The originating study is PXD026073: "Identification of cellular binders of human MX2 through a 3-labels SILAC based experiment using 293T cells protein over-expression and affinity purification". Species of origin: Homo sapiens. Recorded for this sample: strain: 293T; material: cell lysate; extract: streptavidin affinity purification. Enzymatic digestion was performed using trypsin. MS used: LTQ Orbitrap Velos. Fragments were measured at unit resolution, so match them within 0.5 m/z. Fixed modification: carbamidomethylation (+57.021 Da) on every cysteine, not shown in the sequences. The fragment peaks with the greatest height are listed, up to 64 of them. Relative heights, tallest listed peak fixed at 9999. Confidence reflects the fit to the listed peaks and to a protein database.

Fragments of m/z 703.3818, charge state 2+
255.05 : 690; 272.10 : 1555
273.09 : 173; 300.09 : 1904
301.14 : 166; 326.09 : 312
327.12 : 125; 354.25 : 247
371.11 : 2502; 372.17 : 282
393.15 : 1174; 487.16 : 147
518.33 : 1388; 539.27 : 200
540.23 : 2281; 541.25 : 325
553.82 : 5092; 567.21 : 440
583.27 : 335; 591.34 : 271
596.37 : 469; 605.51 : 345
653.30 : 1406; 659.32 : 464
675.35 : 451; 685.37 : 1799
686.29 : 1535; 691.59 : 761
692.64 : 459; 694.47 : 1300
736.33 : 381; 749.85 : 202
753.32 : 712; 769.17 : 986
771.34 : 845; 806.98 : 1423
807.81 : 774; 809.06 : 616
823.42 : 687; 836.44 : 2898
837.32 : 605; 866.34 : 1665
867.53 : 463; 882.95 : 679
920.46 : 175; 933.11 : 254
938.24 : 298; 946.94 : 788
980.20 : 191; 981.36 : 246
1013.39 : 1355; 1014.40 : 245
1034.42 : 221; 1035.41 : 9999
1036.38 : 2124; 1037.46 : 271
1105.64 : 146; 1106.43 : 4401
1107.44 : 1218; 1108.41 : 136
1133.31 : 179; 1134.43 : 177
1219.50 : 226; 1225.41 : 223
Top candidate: WLAPDGLIFPDR(+6)
Match confidence: 99%
Modifications: a heavy SILAC label on R12
Elemental formula: C61[13C]6H98N16O17
Calculated mass: 1404.7497 Da
Backbone bonds with an ion: 8 of 11
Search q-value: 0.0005
Peak labels: 272.10 a2 | 300.09 b2 | 371.11 b3 | 372.17 b3+i | 393.15 y3 | 518.33 y9(2+) | 540.23 y4 | 541.25 y4+i | 553.82 y10(2+) | 583.27 b5 | 653.30 y5 | 694.47 precursor-18(2+) | 736.33 b7-17 | 753.32 b7 | 823.42 y7 | 866.34 b8 | 867.53 b8+i | 920.46 y8-18 | 1013.39 b9 | 1014.40 b9+i | 1035.41 y9 | 1036.38 y9+i | 1106.43 y10 | 1107.44 y10+i | 1219.50 y11 | 1225.41 b11